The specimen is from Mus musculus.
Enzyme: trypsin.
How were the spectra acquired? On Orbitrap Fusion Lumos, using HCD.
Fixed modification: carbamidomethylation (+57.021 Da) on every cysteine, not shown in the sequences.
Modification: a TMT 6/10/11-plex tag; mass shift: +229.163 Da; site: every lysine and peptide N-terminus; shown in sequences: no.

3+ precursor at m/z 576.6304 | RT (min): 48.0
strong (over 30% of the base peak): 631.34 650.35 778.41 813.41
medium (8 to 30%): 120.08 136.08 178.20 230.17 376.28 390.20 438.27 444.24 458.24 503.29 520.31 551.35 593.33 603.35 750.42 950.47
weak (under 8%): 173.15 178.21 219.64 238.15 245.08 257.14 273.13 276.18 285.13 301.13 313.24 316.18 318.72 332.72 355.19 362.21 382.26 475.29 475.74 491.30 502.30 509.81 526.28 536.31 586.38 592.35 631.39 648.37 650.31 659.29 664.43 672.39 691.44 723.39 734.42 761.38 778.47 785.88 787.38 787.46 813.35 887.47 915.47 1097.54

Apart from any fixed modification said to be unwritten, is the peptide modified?
No, none.

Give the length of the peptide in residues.
10 residues.

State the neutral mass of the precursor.
1726.869 Da = 3 × (m/z − 1.00728).

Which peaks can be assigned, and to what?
[(120.08, "F immonium"), (136.08, "Y immonium"), (230.17, "intact tag"), (257.14, "int(FH-CO)"), (273.13, "int(HY-CO)"), (285.13, "int(FH)"), (301.13, "int(HY)"), (362.21, "a1"), (376.28, "y1"), (390.20, "b1"), (458.24, "b5^2"), (475.29, "a2"), (475.74, "y6^2"), (503.29, "b2"), (526.28, "int(IQFH)"), (536.31, "y2"), (593.33, "y3"), (603.35, "a3"), (631.34, "b3"), (650.35, "y4"), (750.42, "a4"), (761.38, "b4-NH3"), (778.41, "b4"), (813.41, "y5"), (887.47, "a5"), (915.47, "b5"), (950.47, "y6"), (1097.54, "y7")]

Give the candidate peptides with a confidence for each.
1. CIQFHYGGCK, 0.99

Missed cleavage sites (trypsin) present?
Zero.

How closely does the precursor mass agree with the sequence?
Using the theoretical m/z of 576.6302, one obtains an error of +0.3 ppm.